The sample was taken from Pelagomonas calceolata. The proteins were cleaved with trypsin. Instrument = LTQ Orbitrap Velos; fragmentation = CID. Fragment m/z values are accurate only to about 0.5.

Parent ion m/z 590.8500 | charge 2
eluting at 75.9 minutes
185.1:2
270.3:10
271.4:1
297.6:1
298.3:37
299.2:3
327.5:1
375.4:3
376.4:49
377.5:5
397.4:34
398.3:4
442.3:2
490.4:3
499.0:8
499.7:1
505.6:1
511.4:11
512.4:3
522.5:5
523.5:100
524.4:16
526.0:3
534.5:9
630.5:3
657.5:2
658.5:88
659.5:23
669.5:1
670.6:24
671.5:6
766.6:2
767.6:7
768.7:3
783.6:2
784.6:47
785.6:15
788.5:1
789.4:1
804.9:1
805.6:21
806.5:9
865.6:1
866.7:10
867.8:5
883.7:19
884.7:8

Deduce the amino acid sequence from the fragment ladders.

Precursor neutral mass is 1179.685 Da (m/z 590.8500, charge state 2+).

y series read C-terminus first; origin at water plus a proton (19.018):
y1 376.4: +357.4 = K(+229.16)
y2 523.5: +147.1 = F
y3 670.6: +147.1 = F
y4 784.6: +114.0 = N
y5 883.7: +99.1 = V
What is left from the last y ion to MH+: 297.0 = perhaps C(+57.02) + H (order unknown)

b ladder, starting at 1.007 for a proton, read from the N-terminus:
b(n) 298.3: +297.3 = perhaps C(+57.02) + H (order unknown)
b(n) 397.4: +99.1 = V
b(n) 511.4: +114.0 = N
b(n) 658.5: +147.1 = F
b(n) 805.6: +147.1 = F
Last b -> MH+ - H2O (whole peptide): 357.1 = K(+229.16)

Combined: <gap 297.3>VNFFK[TMT6plex]. These steps give only the mass of each gap.

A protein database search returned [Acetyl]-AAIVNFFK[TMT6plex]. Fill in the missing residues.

The gap of 297.3 is [Acetyl]-AAI, calculated 297.169.
Peptide mass: 1179.685 Da (calculated).

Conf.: almost certain, 99%
Fragment ions: 523.5: y2, 658.5: b6, 376.4: y1, 784.6: y4, 298.3: b3, 397.4: b4, 670.6: y3, 659.5: b6+i, 805.6: b7, 883.7: y5, 524.4: y2+i, 785.6: y4+i, 511.4: b5, 270.3: a3, 866.7: y5-NH3, 534.5: y7^2, 806.5: b7+i, 499.0: y6^2, 884.7: y5+i, 767.6: y4-NH3, 671.5: y3+i, 377.5: y1+i, 867.8: y5-NH3+i, 398.3: b4+i, 768.7: y4-NH3+i, 630.5: a6, 512.4: b5+i